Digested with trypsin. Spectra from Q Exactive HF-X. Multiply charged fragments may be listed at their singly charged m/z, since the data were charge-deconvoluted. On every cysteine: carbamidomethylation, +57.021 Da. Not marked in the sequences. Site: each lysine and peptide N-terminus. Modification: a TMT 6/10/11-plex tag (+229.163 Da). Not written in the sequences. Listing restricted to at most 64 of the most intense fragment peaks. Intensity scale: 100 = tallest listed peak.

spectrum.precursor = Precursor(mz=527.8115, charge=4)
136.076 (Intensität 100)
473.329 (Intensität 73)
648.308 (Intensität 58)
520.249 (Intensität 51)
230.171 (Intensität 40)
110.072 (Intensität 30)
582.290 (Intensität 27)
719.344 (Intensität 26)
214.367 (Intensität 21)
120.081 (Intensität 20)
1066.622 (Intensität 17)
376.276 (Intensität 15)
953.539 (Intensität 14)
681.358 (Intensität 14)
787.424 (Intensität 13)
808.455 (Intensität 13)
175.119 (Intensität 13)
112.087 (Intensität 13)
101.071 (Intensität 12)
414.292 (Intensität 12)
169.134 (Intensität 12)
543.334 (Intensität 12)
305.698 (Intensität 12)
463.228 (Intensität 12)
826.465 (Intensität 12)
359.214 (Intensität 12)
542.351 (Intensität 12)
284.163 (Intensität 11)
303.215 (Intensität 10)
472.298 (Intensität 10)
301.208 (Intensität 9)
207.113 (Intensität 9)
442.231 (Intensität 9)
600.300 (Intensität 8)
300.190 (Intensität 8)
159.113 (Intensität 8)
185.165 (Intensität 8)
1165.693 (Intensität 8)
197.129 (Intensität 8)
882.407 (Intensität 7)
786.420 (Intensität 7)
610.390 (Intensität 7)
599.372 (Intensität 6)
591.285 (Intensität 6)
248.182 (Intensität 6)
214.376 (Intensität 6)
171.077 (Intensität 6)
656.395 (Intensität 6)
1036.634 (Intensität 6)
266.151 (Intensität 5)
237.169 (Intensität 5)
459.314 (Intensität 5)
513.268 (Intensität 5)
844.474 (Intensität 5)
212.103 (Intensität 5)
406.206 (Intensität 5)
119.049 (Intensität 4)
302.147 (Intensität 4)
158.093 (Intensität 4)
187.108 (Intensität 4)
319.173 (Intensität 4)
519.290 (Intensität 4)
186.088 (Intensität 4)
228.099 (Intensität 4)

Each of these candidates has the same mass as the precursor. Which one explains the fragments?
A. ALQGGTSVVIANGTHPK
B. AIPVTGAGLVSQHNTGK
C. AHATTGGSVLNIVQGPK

Option A: ALQGGTSVVIANGTHPK.

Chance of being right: 99%
Labelled peaks: 101.071 [Imm-Q], 110.072 [Imm-H], 230.171 [cleaved tag], 237.169 [y2++], 301.208 [b1], 305.698 [y3++], 376.276 [y1], 414.292 [b2], 473.329 [y2], 542.351 [b3], 599.372 [b4], 610.390 [y3], 656.395 [b5], 826.465 [b7-H2O], 844.474 [b7], 953.539 [y7], 1066.622 [y8], 1165.693 [y9]